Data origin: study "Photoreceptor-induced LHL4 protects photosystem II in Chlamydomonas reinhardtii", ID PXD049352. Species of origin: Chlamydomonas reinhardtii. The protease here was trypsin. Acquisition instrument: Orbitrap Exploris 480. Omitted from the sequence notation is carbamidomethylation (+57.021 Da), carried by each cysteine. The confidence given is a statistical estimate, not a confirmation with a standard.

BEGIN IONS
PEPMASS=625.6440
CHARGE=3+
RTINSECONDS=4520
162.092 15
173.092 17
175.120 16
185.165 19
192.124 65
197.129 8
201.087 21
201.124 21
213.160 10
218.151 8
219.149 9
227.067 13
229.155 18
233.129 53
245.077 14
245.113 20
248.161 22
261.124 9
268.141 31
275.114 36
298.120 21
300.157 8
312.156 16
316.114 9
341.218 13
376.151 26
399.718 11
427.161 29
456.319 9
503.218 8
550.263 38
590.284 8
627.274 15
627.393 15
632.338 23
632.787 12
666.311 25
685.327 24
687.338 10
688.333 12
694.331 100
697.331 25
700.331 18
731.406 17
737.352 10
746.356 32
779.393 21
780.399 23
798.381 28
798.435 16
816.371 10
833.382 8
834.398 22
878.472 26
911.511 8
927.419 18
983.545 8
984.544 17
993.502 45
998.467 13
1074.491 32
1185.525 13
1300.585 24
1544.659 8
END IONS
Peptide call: KAQTEEFYVITW[Dioxidation]EAK
Certainty: 0.40
Neutral mass: 1873.910 Da
Assigned peaks: 878.472 (y7), 666.311 (y5), 1300.585 (y10-NH3), 834.398 (b7), 201.124 (y2-NH3), 779.393 (y6), 687.338 (b6), 218.151 (y2)